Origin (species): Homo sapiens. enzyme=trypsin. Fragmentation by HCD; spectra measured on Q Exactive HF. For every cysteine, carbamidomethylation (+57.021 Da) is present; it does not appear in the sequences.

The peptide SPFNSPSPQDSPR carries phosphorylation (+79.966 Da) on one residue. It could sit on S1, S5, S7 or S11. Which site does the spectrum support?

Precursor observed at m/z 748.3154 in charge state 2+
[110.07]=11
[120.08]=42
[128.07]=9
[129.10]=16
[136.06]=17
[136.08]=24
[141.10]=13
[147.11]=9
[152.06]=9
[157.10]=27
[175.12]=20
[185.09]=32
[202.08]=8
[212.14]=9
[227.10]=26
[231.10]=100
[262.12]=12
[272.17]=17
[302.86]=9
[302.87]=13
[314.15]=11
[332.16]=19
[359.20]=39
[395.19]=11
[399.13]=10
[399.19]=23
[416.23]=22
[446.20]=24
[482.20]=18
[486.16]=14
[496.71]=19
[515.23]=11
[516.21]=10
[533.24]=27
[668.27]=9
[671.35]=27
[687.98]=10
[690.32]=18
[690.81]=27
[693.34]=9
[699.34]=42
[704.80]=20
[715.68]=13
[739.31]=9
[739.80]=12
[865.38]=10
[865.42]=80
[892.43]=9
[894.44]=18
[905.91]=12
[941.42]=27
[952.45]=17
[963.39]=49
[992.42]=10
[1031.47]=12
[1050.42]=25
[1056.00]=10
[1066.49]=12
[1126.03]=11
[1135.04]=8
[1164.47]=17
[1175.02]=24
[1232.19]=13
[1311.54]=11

S7 is the site: SPFNSPS(+79.97)PQDSPR. The evidence from y8(2+) at 482.20, b5 at 533.24 and y8 at 963.39 fits S7 and not S5. y3 at 359.20 and y6 at 699.34 can be matched with the modification on S7, but not with it on S11. Putting the modification on S7 matches b2 at 185.09, b5 at 533.24 and y8 at 963.39; putting it on S1 does not.

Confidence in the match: 99%
Annotation: 865.42: y8-H3PO4 | 963.39: y8 | 699.34: y6 | 120.08: Imm-F | 359.20: y3 | 185.09: b2 | 533.24: b5 | 157.10: a2 | 1050.42: y9 | 446.20: b4 | 704.80: y12(2+) | 175.12: y1 | 332.16: b3 | 482.20: y8(2+) | 272.17: y2 | 1164.47: y10 | 952.45: y9-H3PO4 | 739.80: parent-NH3(2+) | 1066.49: y10-H3PO4 | 262.12: FN internal | 1311.54: y11 | 515.23: b5-H2O | 314.15: b3-H2O | 516.21: b5-NH3 | 739.31: parent-H2O(2+) | 202.08: NS internal